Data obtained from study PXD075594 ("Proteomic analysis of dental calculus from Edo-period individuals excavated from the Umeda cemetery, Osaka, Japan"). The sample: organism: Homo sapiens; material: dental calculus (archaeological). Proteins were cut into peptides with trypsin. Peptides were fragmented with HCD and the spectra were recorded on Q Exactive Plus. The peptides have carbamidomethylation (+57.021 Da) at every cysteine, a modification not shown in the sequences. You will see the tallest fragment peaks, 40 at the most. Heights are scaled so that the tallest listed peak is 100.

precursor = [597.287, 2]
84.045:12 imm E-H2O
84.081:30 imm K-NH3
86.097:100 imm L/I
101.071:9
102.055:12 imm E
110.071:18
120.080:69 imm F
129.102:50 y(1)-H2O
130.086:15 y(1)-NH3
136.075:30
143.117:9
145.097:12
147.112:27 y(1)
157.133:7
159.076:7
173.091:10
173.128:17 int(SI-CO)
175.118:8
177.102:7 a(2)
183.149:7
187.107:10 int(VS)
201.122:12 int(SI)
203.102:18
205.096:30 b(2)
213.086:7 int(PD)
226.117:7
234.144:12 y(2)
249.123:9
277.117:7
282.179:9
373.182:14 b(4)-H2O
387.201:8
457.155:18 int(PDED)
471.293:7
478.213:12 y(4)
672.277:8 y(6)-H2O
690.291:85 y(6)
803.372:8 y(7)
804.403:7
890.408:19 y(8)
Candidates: {"FGVSIPDEDSK": 0.99}
Molecular formula: C52H80N12O20; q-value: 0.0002; Order not shown by the fragments: F1-G2, P6-D7, E8-D9